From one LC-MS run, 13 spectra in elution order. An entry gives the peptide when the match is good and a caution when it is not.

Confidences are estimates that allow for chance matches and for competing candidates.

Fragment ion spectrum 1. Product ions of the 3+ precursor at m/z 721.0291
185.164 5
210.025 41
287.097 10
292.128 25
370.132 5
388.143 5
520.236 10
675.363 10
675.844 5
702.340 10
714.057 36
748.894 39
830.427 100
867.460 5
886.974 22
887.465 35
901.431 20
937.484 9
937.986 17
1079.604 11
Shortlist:
  DGNTLYFTSDRGGKPQIYK isolated at M+1 (90%)
Ion assignments: 287.10 is b3, 370.13 is b4-H2O, 388.14 is b4, 675.36 is y12^2, 748.89 is y13^2, 830.43 is y14^2, 886.97 is y15^2, 937.48 is y16^2, 937.99 is y16^2+i

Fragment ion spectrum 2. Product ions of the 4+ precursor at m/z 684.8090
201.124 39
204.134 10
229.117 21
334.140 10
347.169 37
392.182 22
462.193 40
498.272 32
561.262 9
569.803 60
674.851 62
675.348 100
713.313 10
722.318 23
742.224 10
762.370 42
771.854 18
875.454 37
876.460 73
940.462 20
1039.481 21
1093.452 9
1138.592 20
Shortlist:
  YDSVHGTFDATVEADHESLTVN[Deamidated]GDR (90%)
Ion assignments: 334.14 is internal FDA, 347.17 is y3, 462.19 is y4, 561.26 is y5, 713.31 is y13-H2O^2, 722.32 is y13^2, 771.85 is y14^2, 1039.48 is y19^2, 1093.45 is b10

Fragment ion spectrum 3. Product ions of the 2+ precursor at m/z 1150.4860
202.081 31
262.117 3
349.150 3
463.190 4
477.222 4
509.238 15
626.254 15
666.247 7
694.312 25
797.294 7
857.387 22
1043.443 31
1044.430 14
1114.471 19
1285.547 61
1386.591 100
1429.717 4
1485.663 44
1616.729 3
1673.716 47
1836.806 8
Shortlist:
  SNFNYGMVTGNAGEYGQC[Carbamidomethyl]TTK isolated at M+1 (99%)
Ion assignments: 202.08 is b2, 262.12 is internal NF, 349.15 is b3, 463.19 is b4, 509.24 is y4, 626.25 is b5, 666.25 is b6-NH3, 694.31 is y6, 797.29 is b7-NH3, 857.39 is y7, 1043.44 is y9, 1114.47 is y10, 1285.55 is y12, 1386.59 is y13, 1485.66 is y14, 1673.72 is y16, 1836.81 is y17

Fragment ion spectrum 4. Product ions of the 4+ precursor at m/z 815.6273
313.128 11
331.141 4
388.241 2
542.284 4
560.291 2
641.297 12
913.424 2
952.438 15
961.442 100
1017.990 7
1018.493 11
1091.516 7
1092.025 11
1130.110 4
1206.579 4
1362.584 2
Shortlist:
  GSWAGAMGQTQFIPTTYNTHAVDFDGDGRR isolated at M+3 (55%)
Ion assignments: 313.13 is b3-H2O, 331.14 is b3, 388.24 is y3, 542.28 is y5-H2O, 560.29 is y5, 641.30 is y17^3, 952.44 is y26^3, 961.44 is y17^2, 1017.99 is y18^2, 1018.49 is y18^2+i, 1091.52 is y19^2, 1092.03 is y19^2+i

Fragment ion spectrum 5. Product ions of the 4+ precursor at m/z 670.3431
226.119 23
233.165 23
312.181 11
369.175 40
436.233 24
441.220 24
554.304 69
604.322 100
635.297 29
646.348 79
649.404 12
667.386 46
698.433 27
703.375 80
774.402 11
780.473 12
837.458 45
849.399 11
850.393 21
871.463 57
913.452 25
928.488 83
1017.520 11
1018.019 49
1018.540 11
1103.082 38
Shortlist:
  FIYYVGPVDPVGDEVVGPAGPTTATR isolated at M+1 (60%)
Ion assignments: 226.12 is internal GPA, 233.17 is a2, 369.18 is internal GPVD, 436.23 is y9^2, 646.35 is y6, 703.38 is y7, 774.40 is y8, 871.46 is y9, 928.49 is y10

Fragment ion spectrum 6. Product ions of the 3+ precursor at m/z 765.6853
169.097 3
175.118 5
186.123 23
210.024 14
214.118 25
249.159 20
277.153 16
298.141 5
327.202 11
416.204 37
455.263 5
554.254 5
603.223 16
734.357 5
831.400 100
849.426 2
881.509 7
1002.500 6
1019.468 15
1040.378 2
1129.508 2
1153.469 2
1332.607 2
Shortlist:
  NVLQPM[Oxidation]GWDAFGMPAENAAMK isolated at M+1 (90%)
Ion assignments: 169.10 is internal PA, 186.12 is a2, 214.12 is b2, 298.14 is internal PAE, 327.20 is b3, 416.20 is y8^2, 455.26 is b4, 554.25 is internal PAENAA, 603.22 is internal PM[Oxidation]GWD, 734.36 is y7, 831.40 is y8, 1019.47 is y10, 1332.61 is b12

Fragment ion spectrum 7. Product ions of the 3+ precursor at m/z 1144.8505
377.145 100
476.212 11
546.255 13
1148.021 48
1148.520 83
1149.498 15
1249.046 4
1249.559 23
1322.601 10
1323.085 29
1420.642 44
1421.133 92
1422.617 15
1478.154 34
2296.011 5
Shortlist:
  NDFVNPVFSDPTWGVSDQDMFDRGN[Deamidated]EELAK isolated at M+2 (30%)
  NDFVNPVFSDPTWGVSDQDMFDRGNEELAK isolated at M+3 (10%)
  NDFVNPVFSDPTWGVSDQ[Deamidated]DMFDRGNEELAK isolated at M+2 (10%)
  NDFVN[Deamidated]PVFSDPTWGVSDQDMFDRGNEELAK isolated at M+2 (5%)
Ion assignments (best match): 377.15 is b3, 476.21 is b4, 546.26 is internal PVFSD, 1148.52 is y20^2, 1323.09 is y23^2, 1421.13 is y25^2, 1478.15 is y26^2, 2296.01 is y20

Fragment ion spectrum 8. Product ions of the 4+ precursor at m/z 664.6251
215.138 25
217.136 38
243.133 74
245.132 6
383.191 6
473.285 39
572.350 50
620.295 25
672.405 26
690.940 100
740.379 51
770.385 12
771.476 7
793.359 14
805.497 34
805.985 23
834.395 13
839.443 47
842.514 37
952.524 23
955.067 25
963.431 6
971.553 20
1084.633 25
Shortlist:
  MLSSMPVGEITQPIRIPNGFIILK isolated at M+1 (60%)
Ion assignments: 217.14 is a2, 245.13 is b2, 383.19 is internal PVGE, 690.94 is y12^2, 805.50 is y14^2, 955.07 is y17^2

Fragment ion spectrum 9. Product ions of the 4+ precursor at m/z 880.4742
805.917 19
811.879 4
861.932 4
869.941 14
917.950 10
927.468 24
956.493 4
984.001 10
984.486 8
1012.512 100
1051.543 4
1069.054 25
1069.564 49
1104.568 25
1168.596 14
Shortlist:
  IVLSAGAGTEGLLQALGLDQPAMQTRPLHMVMAK isolated at M+1 (90%)
Ion assignments: 805.92 is y14^2, 869.94 is y15^2, 927.47 is y16^2, 956.49 is b11, 984.00 is y17^2, 1012.51 is y18^2, 1069.05 is y19^2, 1069.56 is y19^2+i, 1104.57 is y20^2, 1168.60 is y21^2

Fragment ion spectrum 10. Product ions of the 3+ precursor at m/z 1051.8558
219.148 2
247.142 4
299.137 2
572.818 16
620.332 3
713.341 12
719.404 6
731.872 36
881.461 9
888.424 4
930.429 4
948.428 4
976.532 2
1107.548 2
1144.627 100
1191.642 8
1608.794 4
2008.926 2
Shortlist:
  EDPRDAFVSNTFDSLEALPAGSIVGTSSLR isolated at M+2 (35%)
  EDPRDAFVSN[Deamidated]TFDSLEALPAGSIVGTSSLR isolated at M+1 (25%)
Ion assignments (best match): 219.15 is internal FV-CO, 247.14 is internal FV, 572.82 is y12^2, 620.33 is y6, 719.40 is y7, 930.43 is b8, 976.53 is y10, 1144.63 is y12

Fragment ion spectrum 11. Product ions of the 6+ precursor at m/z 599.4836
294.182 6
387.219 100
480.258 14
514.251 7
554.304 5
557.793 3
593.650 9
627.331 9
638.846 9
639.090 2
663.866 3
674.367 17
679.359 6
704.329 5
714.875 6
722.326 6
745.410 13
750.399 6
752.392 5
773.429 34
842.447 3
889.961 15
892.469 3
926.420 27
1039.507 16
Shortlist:
  KFTDETFGLPTVTDILQELDKPGRDPRPEFK isolated at M+2 (90%)
Ion assignments: 294.18 is y2, 387.22 is y6^2, 480.26 is internal PRPE, 514.25 is internal PTVTD, 627.33 is internal PTVTDI, 663.87 is y11^2, 679.36 is internal PGRDPR, 704.33 is b6-H2O, 722.33 is b6, 773.43 is y6, 842.45 is y14^2, 889.96 is b16^2, 926.42 is b8, 1039.51 is b9

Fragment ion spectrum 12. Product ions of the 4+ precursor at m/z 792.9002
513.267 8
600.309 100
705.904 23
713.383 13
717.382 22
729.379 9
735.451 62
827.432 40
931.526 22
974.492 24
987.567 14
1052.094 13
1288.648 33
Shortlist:
  LAETGSAVAFC[Carbamidomethyl]PTSNLFLGSGLFNLPQAER isolated at M+1 (55%)
Ion assignments: 600.31 is y5, 713.38 is y6, 729.38 is b8, 827.43 is y7, 974.49 is y8, 1288.65 is y12

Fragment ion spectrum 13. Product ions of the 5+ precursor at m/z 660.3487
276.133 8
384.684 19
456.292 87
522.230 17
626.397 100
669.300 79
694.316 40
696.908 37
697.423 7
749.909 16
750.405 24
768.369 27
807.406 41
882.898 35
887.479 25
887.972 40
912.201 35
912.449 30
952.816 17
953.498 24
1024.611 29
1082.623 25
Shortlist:
  HESPAFVAQAMADNLDKLAVYPSTLGLPALR isolated at M+2 (30%)
  HESPAFVAQAMADNLDKLAVYPSTIGLPALR isolated at M+2 (30%)
Ion assignments (best match): 384.68 is b7^2, 456.29 is y4, 522.23 is b5, 626.40 is y6, 669.30 is b6, 768.37 is b7, 1024.61 is y10

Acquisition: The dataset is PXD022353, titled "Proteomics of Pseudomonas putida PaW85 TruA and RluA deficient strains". The sample under study is from Pseudomonas putida KT2440. Cleavage enzyme: trypsin. The mass spectrometer used for acquisition was LTQ Orbitrap XL.